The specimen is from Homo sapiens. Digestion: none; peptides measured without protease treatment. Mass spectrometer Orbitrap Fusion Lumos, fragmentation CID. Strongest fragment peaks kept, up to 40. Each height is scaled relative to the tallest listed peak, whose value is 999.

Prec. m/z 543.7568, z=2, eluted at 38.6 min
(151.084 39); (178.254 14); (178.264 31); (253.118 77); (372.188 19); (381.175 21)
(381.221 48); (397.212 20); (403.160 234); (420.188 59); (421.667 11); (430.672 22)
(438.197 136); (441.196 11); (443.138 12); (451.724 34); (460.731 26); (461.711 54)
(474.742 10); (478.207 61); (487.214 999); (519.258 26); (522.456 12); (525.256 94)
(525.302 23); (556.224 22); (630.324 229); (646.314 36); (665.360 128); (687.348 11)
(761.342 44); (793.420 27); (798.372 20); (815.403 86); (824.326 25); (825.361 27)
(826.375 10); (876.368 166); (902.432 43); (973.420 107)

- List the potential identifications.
  IPDDDNERL
Chance of being right: 0.99

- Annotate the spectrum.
  - y6++, 381.175
- b4, 441.196
- internal-PDDD, 443.138
- b8++, 478.207
- y8++, 487.214
- b5, 556.224
- y5, 646.314
- y6, 761.342
- y7, 876.368
- y8, 973.420

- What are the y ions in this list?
  y5, y6, y7 and y8.

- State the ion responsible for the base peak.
  It is y8++ at m/z 487.214: the last 8 residues (PDDDNERL), charge 2+.

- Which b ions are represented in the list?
  b4, b5 and b8.

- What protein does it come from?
  General transcription factor II-I (GTF2I, P78347), residues 851 to 859.